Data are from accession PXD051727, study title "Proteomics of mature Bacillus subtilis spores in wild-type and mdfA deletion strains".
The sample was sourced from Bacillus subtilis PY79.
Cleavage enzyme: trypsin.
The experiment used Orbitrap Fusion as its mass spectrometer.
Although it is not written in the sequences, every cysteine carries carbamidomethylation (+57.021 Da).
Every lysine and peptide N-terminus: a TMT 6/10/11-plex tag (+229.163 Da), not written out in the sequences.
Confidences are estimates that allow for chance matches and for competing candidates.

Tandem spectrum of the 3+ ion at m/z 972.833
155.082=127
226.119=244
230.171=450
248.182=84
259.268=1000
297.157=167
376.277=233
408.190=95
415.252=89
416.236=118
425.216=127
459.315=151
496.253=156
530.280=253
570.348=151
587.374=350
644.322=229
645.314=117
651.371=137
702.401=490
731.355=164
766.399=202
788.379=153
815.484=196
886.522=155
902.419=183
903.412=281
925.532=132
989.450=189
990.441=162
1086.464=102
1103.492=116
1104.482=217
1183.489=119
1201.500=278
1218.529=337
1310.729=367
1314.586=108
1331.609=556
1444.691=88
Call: AN[+0.9840]NNSGNSNNLLVPGAAQAIDQM[+15.9949]K (45%) or ANN[+0.9840]NSGNSNNLLVPGAAQAIDQM[+15.9949]K (40%)
The peaks do not settle the modification site.
From protein: Small, acid-soluble spore protein A (sspA, P04831); Protein's organism: Bacillus subtilis; Observed mass: 2915.477 Da
Marked peaks, assuming the first: 702.401 (y4-CH4SO+), 230.171 (intact tag), 1310.729 (y11-CH4SO+), 587.374 (y3-CH4SO+), 530.280 (b3+), 226.119 (PGA internal), 376.277 (y1+), 644.322 (b4+), 766.399 (y4+), 815.484 (y5-CH4SO+), 989.450 (b8+), 902.419 (b7+), 297.157 (PGAA internal), 731.355 (b5+), 496.253 (PGAAQA internal), 886.522 (y6-CH4SO+), 788.379 (b6+), 459.315 (y2-CH4SO+), 651.371 (y3+), 425.216 (PGAAQ internal), 416.236 (b2+), 1103.492 (b9+), 1086.464 (b9-NH3+)